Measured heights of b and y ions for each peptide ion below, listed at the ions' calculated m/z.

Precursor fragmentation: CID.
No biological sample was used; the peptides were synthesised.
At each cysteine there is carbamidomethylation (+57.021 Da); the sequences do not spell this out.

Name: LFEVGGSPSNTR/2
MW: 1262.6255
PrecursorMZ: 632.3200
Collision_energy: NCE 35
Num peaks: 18
261.1598 21 b2
276.1666 6 y2
390.2024 39 b3
477.2416 2 y4
489.2708 30 b4
502.2438 14 y10^2
546.2922 15 b5
574.2944 80 y5
575.7780 22 y11^2
603.3137 14 b6
661.3264 18 y6
690.3457 31 b7
718.3478 36 y7
775.3693 100 y8
874.4305 46 b9
988.4734 2 b10
1003.4803 24 y10
1089.5211 3 b11

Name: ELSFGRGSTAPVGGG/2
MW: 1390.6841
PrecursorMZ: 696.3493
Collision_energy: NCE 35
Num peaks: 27
243.1339 1 b2
289.1506 1 y4
330.1660 1 b3
386.2034 75 y5
457.2405 17 y6
458.2358 4 y11^2
477.2344 1 b4
503.7513 3 b10^2
531.7700 3 y12^2
534.2559 4 b5
552.2776 10 b11^2
558.2882 6 y7
575.2860 12 y13^2
601.8118 24 b12^2
630.3226 18 b13^2
631.8280 3 y14^2
645.3203 3 y8
658.8333 21 b14^2
747.3784 2 b7
834.4105 9 b8
858.4428 2 y10
915.4643 10 y11
935.4581 18 b9
1006.4952 100 b10
1062.5327 5 y12
1149.5647 6 y13
1202.6165 11 b12

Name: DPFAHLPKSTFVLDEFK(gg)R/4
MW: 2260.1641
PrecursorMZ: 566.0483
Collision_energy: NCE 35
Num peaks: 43
175.1190 8 y1
213.0870 3 b2
282.6663 7 y3^2
341.1714 1 b6^2
347.1876 9 y4^2
360.1554 7 b3
389.8767 3 y8^3
404.7010 21 y5^2
414.5486 2 b11^3
417.2568 33 y2
423.5593 1 y9^3
431.1925 5 b4
447.5714 3 b12^3
452.5700 8 y10^3
453.7452 4 b8^2
461.2431 22 y6^2
485.2661 17 b13^3
510.7773 2 y7^2
523.6085 18 b14^3
527.6192 9 y12^3
547.7851 30 b10^2
584.3115 2 y8^2
611.0002 10 y14^3
615.6454 2 b16^3
621.3193 61 b11^2
634.8353 19 y9^2
670.8535 100 b12^2
678.3513 18 y10^2
681.3355 17 b6
683.7021 14 y16^3
693.3679 33 y4
696.3581 8 b17^3
727.3956 37 b13^2
742.3988 2 y11^2
778.3882 2 b7
784.9090 62 b14^2
790.9252 7 y12^2
808.3948 61 y5
847.4672 1 y13^2
849.4303 15 b15^2
906.4832 2 b8
921.4789 10 y6
922.9645 6 b16^2

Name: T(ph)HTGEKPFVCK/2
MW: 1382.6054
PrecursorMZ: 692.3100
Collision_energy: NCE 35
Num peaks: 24
307.1435 30 y2
319.0802 17 b2
406.2119 9 y3
416.1735 2 b7^2
420.1279 3 b3
454.2390 4 y7^2
477.1494 3 b4
482.7497 4 y8^2
533.2735 13 y9^2
539.2419 3 b9^2
553.2803 15 y4
601.8030 100 y10^2
606.1920 18 b5
619.2572 20 b10^2
650.3331 64 y5
734.2869 11 b6
778.4280 30 y6
831.3397 2 b7
907.4706 9 y7
964.4921 46 y8
978.4081 3 b8
1065.5398 37 y9
1077.4764 9 b9
1237.5071 4 b10

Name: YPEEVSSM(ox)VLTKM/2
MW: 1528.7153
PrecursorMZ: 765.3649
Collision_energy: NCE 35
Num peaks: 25
261.1234 12 b2
278.1533 19 y2
379.2010 25 y3
390.1660 12 b3
413.2141 38 y7^2
456.7301 19 y8^2
492.2850 25 y4
519.2086 31 b4
570.7856 12 y10^2
591.3535 19 y5
618.2770 50 b5
635.3069 12 y11^2
683.8333 69 y12^2
690.8394 44 b12^2
705.3090 44 b6
738.3889 69 y6
825.4209 50 y7
912.4529 100 y8
939.3764 12 b8
1011.5213 44 y9
1038.4448 31 b9
1140.5640 25 y10
1151.5289 56 b10
1252.5765 50 b11
1269.6064 31 y11